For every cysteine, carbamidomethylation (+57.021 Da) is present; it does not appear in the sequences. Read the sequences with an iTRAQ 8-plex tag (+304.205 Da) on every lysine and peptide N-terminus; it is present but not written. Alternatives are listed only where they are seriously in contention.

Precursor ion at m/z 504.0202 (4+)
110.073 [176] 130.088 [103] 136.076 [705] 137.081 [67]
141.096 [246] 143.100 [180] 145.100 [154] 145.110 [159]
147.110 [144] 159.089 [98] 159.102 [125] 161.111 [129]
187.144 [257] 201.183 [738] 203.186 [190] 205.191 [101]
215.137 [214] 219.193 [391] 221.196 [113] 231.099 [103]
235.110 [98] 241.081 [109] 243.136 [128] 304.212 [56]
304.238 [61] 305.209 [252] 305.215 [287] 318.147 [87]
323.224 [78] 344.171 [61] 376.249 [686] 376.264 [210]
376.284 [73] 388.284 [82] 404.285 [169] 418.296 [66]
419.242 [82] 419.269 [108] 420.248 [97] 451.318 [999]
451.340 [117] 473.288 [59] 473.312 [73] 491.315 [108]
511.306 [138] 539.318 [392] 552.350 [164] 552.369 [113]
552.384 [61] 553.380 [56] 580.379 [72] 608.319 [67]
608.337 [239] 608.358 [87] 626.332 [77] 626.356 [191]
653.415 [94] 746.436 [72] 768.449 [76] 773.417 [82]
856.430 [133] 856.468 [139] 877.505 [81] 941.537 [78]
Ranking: {"AYSFTLEEDTTK": "99%"}
Formula: C76[13C]14H141N19[15N]2O30 | Precursor mass error: -2.3 ppm | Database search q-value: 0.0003 | Source protein: E1 ubiquitin-activating enzyme (Ahy_A07g032472, A0A445C6Y4) | Location: 403-414 | Taxon: Arachis hypogaea | Order not fixed by the main ion series: T5-E8
Peak identities: 136.076: Y immonium, 137.081: Y immonium iso1, 305.215: intact tag, 376.249: b1+, 451.318: y1+, 539.318: b2+, 552.369: y2+, 608.337: b3-H2O+, 626.356: b3+, 653.415: y3+, 768.449: y4+, 773.417: b4+

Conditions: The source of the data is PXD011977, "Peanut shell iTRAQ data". The sample was obtained from Arachis hypogaea. Sample details: run type: fraction series; material: shell; extract: high-pH reversed-phase peptide fraction; itraq channels: mixed treatment conditions. The protease used was trypsin. Spectra from TripleTOF 5600.